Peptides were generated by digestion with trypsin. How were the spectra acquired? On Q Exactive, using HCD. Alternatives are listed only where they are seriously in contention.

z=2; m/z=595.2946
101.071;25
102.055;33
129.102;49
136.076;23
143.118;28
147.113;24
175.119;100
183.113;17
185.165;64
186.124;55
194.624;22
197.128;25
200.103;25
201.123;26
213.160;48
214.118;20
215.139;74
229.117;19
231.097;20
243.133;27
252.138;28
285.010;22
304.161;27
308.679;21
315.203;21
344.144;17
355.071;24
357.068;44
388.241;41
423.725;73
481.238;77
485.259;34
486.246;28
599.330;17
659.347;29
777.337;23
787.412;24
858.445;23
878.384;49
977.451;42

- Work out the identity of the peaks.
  {"102.055": "imm. E", "175.119": "y1", "201.123": "a2", "229.117": "b2", "308.679": "y5^2", "344.144": "b3", "388.241": "y3", "423.725": "y7^2", "481.238": "y8^2", "485.259": "y4-H2O", "486.246": "y4-NH3", "599.330": "y5-NH3"}

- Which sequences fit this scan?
  LDDTELN(deam)GRR, probability 0.99

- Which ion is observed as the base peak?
  The signal at m/z 175.119 corresponds to y1, namely the last residue (R), charge 1+.

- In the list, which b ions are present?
  b2 and b3.